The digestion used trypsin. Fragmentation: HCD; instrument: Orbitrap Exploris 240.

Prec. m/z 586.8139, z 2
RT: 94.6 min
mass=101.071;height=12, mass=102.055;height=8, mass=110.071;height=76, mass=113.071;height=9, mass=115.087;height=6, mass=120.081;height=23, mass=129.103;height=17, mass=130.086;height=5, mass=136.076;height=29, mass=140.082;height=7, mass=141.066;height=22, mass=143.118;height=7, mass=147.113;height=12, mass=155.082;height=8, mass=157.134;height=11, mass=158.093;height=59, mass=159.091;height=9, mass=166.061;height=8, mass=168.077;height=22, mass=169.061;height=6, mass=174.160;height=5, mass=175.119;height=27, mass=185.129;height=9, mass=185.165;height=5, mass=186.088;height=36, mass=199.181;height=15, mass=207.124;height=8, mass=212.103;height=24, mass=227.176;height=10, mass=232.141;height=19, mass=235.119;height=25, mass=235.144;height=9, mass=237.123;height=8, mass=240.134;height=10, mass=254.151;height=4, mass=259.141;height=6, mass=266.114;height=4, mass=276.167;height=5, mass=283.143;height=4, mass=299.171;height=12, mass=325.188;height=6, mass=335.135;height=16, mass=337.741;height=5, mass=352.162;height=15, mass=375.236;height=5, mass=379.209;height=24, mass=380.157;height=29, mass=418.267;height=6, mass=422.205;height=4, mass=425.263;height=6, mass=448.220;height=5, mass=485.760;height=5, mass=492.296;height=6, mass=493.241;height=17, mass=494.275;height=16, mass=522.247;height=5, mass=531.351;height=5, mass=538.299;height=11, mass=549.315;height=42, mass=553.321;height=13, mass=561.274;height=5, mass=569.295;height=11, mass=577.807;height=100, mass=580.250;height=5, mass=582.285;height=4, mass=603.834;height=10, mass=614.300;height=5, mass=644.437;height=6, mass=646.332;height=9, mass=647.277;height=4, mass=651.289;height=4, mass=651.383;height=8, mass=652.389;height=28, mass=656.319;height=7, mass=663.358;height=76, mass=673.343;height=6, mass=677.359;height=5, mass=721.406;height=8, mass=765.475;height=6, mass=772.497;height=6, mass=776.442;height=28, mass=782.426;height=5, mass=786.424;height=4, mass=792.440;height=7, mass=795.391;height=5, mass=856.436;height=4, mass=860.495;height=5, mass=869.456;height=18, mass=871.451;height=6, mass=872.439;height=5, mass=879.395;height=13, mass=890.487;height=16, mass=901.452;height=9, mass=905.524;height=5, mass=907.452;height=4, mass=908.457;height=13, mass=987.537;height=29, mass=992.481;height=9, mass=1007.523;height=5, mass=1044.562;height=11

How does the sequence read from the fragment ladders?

Precursor record: m/z 586.8139 | charge 2+ | neutral mass 1171.613 Da.

y series, read from the C-terminus, beginning at water plus a proton (19.018):
y1 175.119: +156.101 = R
y2 232.141: +57.022 = G
y3 379.209: +147.068 = F
y4 492.296: +113.087 = L/I
y5 549.315: +57.019 = G
y6 663.358: +114.043 = N
y7 776.442: +113.084 = L/I
y8 890.487: +114.045 = N
y9 987.537: +97.050 = P
y10 1044.562: +57.025 = G
Taking the last y ion from MH+ leaves 128.06 = Q

b series from the N-terminal end, starting value H+ (1.007):
b2 186.088: +185.081 = possibly A + N, or G + Q
b3 283.143: +97.055 = P

The matching peptide is QGPNLNGLFGR; 1171.610 Da is its calculated mass. Note that the steps do not separate L from I.

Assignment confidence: 99%
Annotation: 577.81 (precursor-H2O(2+)), 663.36 (y6), 158.09 (a2), 549.32 (y5), 186.09 (b2), 987.54 (y9), 380.16 (b4-NH3), 776.44 (y7), 175.12 (y1), 379.21 (y3), 212.10 (internal-PN), 120.08 (imm F), 168.08 (b2-H2O), 232.14 (y2), 493.24 (b5-NH3), 494.28 (y9(2+)), 890.49 (y8), 101.07 (a1), 1044.56 (y10), 646.33 (y6-NH3), 155.08 (internal-GP), 169.06 (b2-NH3), 492.30 (y4), 325.19 (internal-PNL), 485.76 (y9-NH3(2+)), 283.14 (b3), 266.11 (b3-NH3)